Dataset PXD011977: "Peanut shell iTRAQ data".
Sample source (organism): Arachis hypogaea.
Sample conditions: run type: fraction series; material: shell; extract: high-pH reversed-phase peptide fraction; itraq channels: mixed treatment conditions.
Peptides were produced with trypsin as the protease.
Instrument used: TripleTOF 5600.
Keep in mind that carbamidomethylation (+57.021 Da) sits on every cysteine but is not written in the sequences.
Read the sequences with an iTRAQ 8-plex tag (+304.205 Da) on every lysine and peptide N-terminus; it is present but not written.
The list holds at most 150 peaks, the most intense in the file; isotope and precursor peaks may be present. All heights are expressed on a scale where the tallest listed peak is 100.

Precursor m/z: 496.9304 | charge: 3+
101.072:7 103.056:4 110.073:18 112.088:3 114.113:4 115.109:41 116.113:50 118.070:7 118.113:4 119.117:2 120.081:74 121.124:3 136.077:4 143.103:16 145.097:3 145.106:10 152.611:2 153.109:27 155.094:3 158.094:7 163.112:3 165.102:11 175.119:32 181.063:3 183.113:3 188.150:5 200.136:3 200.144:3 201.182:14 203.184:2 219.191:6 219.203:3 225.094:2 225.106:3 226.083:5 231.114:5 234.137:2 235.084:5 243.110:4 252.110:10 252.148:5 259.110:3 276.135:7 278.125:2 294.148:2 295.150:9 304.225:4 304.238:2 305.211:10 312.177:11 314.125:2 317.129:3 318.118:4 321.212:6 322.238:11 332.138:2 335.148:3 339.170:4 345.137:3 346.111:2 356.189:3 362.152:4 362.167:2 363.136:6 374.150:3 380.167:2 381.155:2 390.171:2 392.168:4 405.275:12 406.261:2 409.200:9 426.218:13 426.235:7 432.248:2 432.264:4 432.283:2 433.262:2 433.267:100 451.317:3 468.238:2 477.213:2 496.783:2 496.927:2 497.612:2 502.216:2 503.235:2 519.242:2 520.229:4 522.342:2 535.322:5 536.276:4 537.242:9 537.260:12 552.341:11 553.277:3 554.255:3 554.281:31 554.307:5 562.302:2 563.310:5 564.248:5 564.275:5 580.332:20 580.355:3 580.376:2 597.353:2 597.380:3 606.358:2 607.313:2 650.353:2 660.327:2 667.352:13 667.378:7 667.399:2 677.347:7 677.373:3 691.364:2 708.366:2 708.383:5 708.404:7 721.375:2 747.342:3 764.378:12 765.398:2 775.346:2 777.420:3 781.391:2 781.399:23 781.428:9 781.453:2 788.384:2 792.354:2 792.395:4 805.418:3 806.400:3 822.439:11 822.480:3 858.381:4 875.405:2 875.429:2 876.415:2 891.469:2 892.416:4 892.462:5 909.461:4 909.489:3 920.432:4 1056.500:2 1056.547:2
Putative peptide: QFQNLQNHR (0.99)
Chemical formula: C57[13C]7H101N22[15N]O18
Mass error: -13.8 ppm
Order not fixed by the main ion series: none
Ion assignments: {"101.072": "immonium Q", "110.073": "immonium H", "114.113": "reporter ion", "115.109": "reporter ion", "116.113": "reporter ion", "118.113": "reporter ion", "119.117": "reporter ion", "158.094": "y_1-NH3", "175.119": "y_1", "243.110": "QN internal", "252.110": "NH internal", "276.135": "FQ internal", "295.150": "y_2-NH3", "305.211": "tag ion", "312.177": "y_2", "356.189": "QNL internal", "380.167": "QNH internal", "405.275": "a_1", "409.200": "y_3-NH3", "426.218": "y_3", "433.267": "b_1", "537.260": "y_4-NH3", "552.341": "a_2", "554.281": "y_4", "563.310": "b_2-NH3", "580.332": "b_2", "667.352": "y_5", "691.364": "b_3-NH3", "708.404": "b_3", "764.378": "y_6-NH3", "781.399": "y_6", "805.418": "b_4-NH3", "822.439": "b_4", "909.461": "y_7", "1056.547": "y_8"}